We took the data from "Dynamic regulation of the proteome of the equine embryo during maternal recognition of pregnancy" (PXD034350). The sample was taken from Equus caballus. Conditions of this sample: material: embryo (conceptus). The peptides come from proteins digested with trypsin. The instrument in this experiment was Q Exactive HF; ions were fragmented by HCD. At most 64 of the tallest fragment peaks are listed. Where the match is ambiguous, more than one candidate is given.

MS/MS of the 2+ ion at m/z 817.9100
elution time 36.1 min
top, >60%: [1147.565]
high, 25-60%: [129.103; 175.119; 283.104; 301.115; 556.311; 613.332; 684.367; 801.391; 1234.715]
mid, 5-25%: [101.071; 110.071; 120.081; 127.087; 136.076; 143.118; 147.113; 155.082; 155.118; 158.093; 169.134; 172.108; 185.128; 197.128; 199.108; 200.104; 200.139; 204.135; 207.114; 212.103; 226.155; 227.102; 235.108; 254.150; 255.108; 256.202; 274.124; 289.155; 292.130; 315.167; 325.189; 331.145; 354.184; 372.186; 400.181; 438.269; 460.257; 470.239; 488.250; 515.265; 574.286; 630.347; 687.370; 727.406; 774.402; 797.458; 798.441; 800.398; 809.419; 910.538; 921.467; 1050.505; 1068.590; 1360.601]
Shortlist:
* SFGPVPEFSGPTVE[Carbamidomethyl]K, likely, 75%
Measured neutral mass: 1633.805 Da
Assignments: y10 at 1147.565, y1-H2O at 129.103, y10 2+ at 574.286, y8 at 921.467, a2 at 207.114, y6 at 687.370, y7 at 774.402, F immonium at 120.081, int(GPV) at 254.150, a5 at 460.257, y1 at 147.113, b3 at 292.130, y5 at 630.347, y9 at 1050.505, b2 at 235.108, b5 at 488.250, y2-H2O at 315.167, b5-H2O at 470.239